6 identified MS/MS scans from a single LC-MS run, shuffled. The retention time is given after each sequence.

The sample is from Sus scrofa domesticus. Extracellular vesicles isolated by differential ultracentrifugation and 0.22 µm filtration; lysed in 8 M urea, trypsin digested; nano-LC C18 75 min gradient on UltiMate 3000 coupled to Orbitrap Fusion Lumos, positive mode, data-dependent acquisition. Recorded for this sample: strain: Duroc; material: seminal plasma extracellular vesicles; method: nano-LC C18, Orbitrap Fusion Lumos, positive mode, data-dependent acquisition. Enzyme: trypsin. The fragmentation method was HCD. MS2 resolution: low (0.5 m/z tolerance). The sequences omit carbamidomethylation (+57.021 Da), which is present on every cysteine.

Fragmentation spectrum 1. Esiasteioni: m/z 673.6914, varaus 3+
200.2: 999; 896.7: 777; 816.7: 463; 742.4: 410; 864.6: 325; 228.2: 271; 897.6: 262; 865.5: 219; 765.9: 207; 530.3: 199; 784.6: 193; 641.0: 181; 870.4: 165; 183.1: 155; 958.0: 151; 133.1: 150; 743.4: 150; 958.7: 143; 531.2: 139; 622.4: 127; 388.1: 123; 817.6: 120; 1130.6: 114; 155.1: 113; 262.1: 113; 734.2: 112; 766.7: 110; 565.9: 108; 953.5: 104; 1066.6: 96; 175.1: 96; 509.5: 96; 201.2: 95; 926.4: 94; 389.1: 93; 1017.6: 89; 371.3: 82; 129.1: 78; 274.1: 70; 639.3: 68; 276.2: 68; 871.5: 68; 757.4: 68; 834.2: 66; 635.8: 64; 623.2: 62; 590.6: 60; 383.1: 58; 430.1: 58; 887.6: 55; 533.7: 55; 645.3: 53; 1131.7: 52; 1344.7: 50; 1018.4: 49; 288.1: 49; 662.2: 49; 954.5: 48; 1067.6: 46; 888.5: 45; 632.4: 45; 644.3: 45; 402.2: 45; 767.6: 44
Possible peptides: {"NLCTWTILM[Oxidation]KPDQKVR": "99%"}
Assigned peaks:
y(1) 175.1
a(2) 200.2
b(2) 228.2
y(2) 274.1
b(3) 388.1
y(3) 402.2
y(8)²⁺ 509.5
y(4) 530.3
y(9)²⁺ 565.9
y(10)²⁺ 622.4
y(15)³⁺ 635.8
b(10)²⁺ 639.3
y(5) 645.3
y(6) 742.4
y(6) isotope 743.4
y(12)²⁺ 765.9
y(13)²⁺ 816.7
b(14)-H2O²⁺ 864.6
y(7) 870.4
y(14)-H2O²⁺ 887.6
y(14)²⁺ 896.7
y(15)²⁺ 953.5
y(8) 1017.6
y(8) isotope 1018.4
y(9) 1130.6
y(9) isotope 1131.7
y(11) 1344.7
RT: 46.2 min

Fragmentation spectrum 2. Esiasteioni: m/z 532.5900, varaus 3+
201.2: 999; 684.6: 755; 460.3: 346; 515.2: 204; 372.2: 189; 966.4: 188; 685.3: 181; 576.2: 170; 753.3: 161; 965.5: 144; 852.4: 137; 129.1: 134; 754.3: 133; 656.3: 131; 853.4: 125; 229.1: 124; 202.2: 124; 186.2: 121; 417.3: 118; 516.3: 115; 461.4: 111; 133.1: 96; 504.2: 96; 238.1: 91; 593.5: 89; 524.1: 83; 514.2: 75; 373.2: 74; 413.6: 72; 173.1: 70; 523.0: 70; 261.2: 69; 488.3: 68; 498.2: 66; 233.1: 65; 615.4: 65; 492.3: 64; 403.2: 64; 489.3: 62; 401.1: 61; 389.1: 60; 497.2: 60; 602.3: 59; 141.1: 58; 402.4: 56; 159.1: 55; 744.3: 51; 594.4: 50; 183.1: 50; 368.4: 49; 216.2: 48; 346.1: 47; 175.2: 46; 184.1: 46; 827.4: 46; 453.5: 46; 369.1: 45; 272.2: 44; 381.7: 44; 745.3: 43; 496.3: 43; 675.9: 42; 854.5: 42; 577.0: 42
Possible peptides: {"DLGCGKIVCTWMR": "99%"}
Assigned peaks:
imm(W) 159.1
y(1) 175.2
a(2) 201.2
b(2) 229.1
y(3) 492.3
y(9)²⁺ or y(4)-NH3 576.2
y(4) 593.5
y(10)²⁺ 656.3
y(11)²⁺ 684.6
b(7) 744.3
y(5) 753.3
y(6) 852.4
y(7) 965.5
RT: 54.5 min

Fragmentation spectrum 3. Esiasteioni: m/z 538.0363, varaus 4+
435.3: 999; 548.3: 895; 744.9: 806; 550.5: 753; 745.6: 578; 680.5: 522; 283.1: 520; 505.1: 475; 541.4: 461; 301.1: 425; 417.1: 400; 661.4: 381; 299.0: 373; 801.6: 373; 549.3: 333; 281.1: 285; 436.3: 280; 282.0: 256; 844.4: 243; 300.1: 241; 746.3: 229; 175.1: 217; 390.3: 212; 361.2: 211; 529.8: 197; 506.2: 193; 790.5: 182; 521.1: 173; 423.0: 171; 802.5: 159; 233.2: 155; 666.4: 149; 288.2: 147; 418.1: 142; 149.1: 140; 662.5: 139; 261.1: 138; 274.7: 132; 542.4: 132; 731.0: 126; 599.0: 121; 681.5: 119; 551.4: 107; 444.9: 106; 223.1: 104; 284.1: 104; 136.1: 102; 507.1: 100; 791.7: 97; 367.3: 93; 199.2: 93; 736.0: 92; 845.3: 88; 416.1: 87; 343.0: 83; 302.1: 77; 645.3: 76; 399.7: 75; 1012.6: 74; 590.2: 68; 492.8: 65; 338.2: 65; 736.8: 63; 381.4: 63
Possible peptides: {"YKRDSGHPASPYEIIFLR": "99%"}
Assigned peaks:
y(1) 175.1
y(4)²⁺ 274.7
y(2) 288.2
b(9)³⁺ 338.2
b(11)³⁺ 399.7
b(7)²⁺ 423.0
y(3) 435.3
y(3) isotope 436.3
y(14)³⁺ 529.8
b(10)-H2O²⁺ 541.4
y(4) 548.3
y(4) isotope 549.3
b(10)²⁺ 550.5
b(11)²⁺ 599.0
y(5) 661.4
y(5) isotope 662.5
b(12)²⁺ 680.5
b(13)-H2O²⁺ 736.0
b(13)²⁺ 744.9
y(6) 790.5
b(14)²⁺ 801.6
b(7) 844.4
b(7) isotope 845.3
b(9) 1012.6
RT: 54.7 min

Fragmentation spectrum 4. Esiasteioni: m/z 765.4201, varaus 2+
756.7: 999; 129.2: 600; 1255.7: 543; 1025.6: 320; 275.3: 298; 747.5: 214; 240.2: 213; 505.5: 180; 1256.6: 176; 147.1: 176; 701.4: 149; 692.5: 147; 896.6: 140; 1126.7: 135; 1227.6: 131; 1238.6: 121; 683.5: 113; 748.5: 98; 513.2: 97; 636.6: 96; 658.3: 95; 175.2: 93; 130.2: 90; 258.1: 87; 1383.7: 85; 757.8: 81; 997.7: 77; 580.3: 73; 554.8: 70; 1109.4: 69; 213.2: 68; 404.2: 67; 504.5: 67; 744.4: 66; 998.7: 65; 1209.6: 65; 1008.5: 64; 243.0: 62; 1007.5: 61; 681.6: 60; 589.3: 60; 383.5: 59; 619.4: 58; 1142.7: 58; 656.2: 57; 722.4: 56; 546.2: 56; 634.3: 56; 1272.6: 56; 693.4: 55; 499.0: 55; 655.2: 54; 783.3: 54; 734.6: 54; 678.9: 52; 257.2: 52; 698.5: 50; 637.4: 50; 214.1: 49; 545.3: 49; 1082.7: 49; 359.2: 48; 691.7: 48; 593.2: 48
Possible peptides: {"QLERQQLETEKK": "98%"}
Assigned peaks:
y(1)-H2O 129.2
y(1) 147.1
y(2)-H2O 257.2
y(2) 275.3
y(3) 404.2
y(4) 505.5
y(9)²⁺ 580.3
y(5) 634.3
b(11)²⁺ or y(11)-H2O²⁺ 692.5
y(11)²⁺ 701.4
y(6) 747.5
y(6) isotope 748.5
precursor-H2O²⁺ 756.7
b(7) 896.6
a(8) 997.7
b(8)-NH3 1008.5
b(8) 1025.6
b(9) 1126.7
y(9)-NH3 1142.7
b(10) 1255.7
b(10) isotope 1256.6
b(11) 1383.7
RT: 11.0 min

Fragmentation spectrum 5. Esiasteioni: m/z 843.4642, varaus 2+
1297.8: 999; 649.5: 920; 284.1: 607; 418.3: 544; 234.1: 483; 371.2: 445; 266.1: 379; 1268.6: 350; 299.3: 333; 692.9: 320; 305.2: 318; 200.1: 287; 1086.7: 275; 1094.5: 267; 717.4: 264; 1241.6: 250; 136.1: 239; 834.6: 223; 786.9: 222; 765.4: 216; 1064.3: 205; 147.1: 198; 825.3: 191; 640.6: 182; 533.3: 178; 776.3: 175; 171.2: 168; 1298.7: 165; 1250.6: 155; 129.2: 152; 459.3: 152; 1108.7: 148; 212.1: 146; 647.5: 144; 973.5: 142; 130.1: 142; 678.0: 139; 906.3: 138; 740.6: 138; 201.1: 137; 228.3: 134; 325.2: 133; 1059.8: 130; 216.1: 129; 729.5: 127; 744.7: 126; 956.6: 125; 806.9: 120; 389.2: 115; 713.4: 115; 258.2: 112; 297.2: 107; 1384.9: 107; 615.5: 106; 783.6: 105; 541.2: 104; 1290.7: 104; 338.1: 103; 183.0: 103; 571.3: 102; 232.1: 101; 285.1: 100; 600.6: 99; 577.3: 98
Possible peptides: {"[Acetyl]-ASTSPNLQKAIDLASK": "99%"}
Assigned peaks:
y(1)-H2O 129.2
y(1) 147.1
b(2)-H2O 183.0
b(2) 201.1
y(2) 234.1
b(3)-H2O 284.1
y(3) 305.2
b(4)-H2O 371.2
b(4) 389.2
y(4) 418.3
y(5) 533.3
b(11)²⁺ 577.3
y(12)²⁺ 649.5
y(13)²⁺ 692.9
b(7) 713.4
y(7) 717.4
y(15)²⁺ 786.9
precursor-H2O²⁺ 834.6
y(9)-NH3 956.6
y(9) 973.5
y(10) 1086.7
b(12)-H2O 1250.6
b(12) 1268.6
y(12) 1297.8
y(12) isotope 1298.7
y(13) 1384.9
RT: 56.3 min

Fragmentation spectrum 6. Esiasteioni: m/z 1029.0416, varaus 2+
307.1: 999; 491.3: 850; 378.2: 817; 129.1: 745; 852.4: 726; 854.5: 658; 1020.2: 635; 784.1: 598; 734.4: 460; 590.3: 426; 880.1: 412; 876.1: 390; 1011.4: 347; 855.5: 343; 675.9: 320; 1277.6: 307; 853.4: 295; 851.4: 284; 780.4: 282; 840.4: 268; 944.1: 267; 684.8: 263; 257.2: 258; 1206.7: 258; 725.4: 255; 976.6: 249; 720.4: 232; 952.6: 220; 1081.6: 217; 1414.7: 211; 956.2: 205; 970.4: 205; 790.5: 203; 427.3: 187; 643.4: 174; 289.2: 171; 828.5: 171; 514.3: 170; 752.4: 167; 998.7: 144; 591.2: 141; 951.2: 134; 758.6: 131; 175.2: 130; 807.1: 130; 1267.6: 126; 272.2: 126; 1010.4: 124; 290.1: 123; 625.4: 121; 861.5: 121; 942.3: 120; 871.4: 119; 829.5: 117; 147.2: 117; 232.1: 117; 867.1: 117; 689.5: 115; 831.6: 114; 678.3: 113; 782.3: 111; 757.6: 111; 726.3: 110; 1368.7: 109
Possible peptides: {"AVKKSEHATEGETVVLACK": "99%"}
Assigned peaks:
y(1)-H2O 129.1
y(1) 147.2
y(2)-H2O 289.2
y(2) 307.1
y(3) 378.2
b(4) 427.3
y(4) 491.3
b(5) 514.3
y(5) 590.3
y(5) isotope 591.2
b(6)-H2O 625.4
b(6) 643.4
y(6) 689.5
b(14)²⁺ 734.4
a(7) 752.4
b(7) 780.4
b(15)²⁺ 784.1
y(7) 790.5
b(16)²⁺ 840.4
b(8) 851.4
b(17)²⁺ 876.1
y(16)²⁺ 880.1
y(17)²⁺ 944.1
b(9) 952.6
b(18)²⁺ 956.2
y(9) 976.6
precursor-H2O²⁺ 1020.2
b(10) 1081.6
y(11) 1206.7
b(12) 1267.6
y(12) 1277.6
b(13) 1368.7
y(13) 1414.7
RT: 14.6 min